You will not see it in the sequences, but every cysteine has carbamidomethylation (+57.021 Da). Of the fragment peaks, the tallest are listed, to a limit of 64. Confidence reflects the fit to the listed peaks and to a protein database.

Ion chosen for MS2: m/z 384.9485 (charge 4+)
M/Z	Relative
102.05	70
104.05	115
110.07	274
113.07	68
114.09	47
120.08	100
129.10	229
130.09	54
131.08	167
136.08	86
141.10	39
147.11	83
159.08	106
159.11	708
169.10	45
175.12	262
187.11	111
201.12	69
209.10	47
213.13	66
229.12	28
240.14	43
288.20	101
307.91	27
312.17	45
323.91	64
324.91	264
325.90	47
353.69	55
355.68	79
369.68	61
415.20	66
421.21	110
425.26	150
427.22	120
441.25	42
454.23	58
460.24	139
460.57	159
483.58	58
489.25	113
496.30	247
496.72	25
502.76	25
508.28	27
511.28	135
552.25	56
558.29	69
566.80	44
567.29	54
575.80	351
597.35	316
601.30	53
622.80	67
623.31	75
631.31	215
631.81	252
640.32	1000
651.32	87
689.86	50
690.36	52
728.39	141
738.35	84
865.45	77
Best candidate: ASVEERHMTAHIR
How sure: very strong
Next best: none
Elemental formula: C63H105N23O20S
Theoretical neutral mass: 1535.7627 Da
Mass error: +1.4 ppm
Bond coverage: 12 of 12
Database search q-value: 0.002
Order not fixed by the main ion series: none
Peak labels:
y1 175.12
y2 288.20
y3 425.26
y3 2+ 213.13
y4 496.30
y5 597.35
y6 728.39
y7 865.45
y8 2+ 511.28
y9 2+ 575.80
y10 2+ 640.32
y10 3+ 427.22
y11 2+ 689.86
y11 3+ 460.24
y12 3+ 489.25
b2 159.08
y8-NH3 2+ 502.76
y9-H2O 2+ 566.80
y9-NH3 2+ 567.29
y10-H2O 2+ 631.31
y10-NH3 2+ 631.81
b3-H2O 240.14
a2 131.08
internal SV-CO 159.11
internal SV-H2O 169.10
internal SV 187.11
internal VE-CO 201.12
internal AH 209.10
internal VE 229.12
internal EER 415.20
internal EERH 552.25
immonium E 102.05
immonium M 104.05
immonium H 110.07
y11 3+ isotope 460.57
y11 2+ isotope 690.36

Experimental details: Conditions of this sample: run type: standard; material: synthetic tryptic peptide pool. Recorded with HCD fragmentation (instrument: Orbitrap Fusion ETD). Material: synthetic peptides.